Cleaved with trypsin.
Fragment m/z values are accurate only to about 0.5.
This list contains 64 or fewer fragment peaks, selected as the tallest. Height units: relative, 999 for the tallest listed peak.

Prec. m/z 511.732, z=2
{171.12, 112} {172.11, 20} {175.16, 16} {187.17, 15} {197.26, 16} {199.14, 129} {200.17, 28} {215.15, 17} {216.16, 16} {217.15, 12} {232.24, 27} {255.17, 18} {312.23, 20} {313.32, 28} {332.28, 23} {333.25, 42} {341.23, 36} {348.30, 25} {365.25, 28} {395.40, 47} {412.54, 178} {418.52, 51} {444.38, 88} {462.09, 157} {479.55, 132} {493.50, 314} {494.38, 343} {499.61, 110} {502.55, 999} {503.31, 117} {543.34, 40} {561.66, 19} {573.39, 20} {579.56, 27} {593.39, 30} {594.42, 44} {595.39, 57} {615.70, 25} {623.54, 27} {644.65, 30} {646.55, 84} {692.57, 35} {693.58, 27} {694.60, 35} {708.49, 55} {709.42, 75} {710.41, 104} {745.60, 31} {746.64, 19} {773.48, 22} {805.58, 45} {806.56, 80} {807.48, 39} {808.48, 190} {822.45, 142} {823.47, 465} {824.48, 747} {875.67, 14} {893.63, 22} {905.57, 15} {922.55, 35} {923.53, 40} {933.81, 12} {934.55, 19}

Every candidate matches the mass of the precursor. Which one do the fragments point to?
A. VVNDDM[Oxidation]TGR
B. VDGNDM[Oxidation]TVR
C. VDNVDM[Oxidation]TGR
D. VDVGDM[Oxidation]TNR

A; VVNDDM[Oxidation]TGR. b and y ions that find a matching peak: 12 for A, 5 for B, 10 for C and 6 for D.

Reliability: 99%
Annotation:
  171.12 a2+
  199.14 b2+
  232.24 y2+
  313.32 b3+
  333.25 y3+
  502.55 parent-H2O++
  543.34 b5+
  595.39 y5+
  710.41 y6+
  773.48 b7-H2O+
  806.56 y7-H2O+
  824.48 y7+
  923.53 y8+